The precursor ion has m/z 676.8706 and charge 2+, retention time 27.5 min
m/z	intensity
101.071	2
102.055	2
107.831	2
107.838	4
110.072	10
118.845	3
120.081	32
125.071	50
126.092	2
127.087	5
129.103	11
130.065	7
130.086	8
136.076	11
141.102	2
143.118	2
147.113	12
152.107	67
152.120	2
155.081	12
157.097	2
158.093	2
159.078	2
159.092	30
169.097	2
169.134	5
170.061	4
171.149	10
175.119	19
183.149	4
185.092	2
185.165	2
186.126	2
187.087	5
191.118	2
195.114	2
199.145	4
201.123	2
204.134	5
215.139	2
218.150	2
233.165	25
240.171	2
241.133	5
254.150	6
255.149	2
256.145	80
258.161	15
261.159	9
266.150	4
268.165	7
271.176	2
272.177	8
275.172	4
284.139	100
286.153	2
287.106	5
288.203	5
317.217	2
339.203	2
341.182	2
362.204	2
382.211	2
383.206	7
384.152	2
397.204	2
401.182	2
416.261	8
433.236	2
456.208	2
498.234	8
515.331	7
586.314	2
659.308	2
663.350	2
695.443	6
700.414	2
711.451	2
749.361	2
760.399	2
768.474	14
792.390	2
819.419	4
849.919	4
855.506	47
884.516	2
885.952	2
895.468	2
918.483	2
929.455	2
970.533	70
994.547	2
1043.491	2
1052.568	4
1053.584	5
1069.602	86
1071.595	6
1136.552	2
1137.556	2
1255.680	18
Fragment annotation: 175.12 y1 | 288.20 y2 | 416.26 y3 | 515.33 y4 | 711.45 y5 | 768.47 y6 | 855.51 y7 | 970.53 y8 | 1069.60 y9 | 1255.68 y10 | 284.14 b2 | 383.21 b3 | 498.23 b4 | 158.09 y1-NH3 | 271.18 y2-NH3 | 1052.57 y9-NH3 | 256.15 a2 | 254.15 internal GK[Crotonyl] | 258.16 internal WV-CO | 286.15 internal WV | 341.18 internal SGK[Crotonyl] | 401.18 internal WVD | 456.21 internal DSGK[Crotonyl] | 101.07 immonium Q | 159.09 immonium W
ID: PWVDSGK[Crotonyl]VQLR
Probability correct: 90%
Monoisotopic mass: 1351.7248 Da
Share of listed intensity explained: 55%
Bond coverage: 10 of 10
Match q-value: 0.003
Protein: Thiol:disulfide interchange protein DsbG (dsbG, P58320)
Position in protein: 138-148
Species: Escherichia coli
Precursor neutral mass: 1351.727 Da

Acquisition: The sample was prepared from Escherichia coli. The study asks whether lysine crotonylation occurs in Escherichia coli and how the crotonyltransferase YjgM affects polymyxin resistance through crotonylation of PmrA. Crotonylated peptides were enriched from whole-cell protein digests and analysed by LC-MS/MS. Only one wild-type run is deposited here. Recorded for this sample: material: whole-cell protein; genotype: wild type; extract: crotonyl-lysine peptide enrichment. The proteins underwent trypsin digestion. Instrument: Q Exactive (fragmentation by HCD).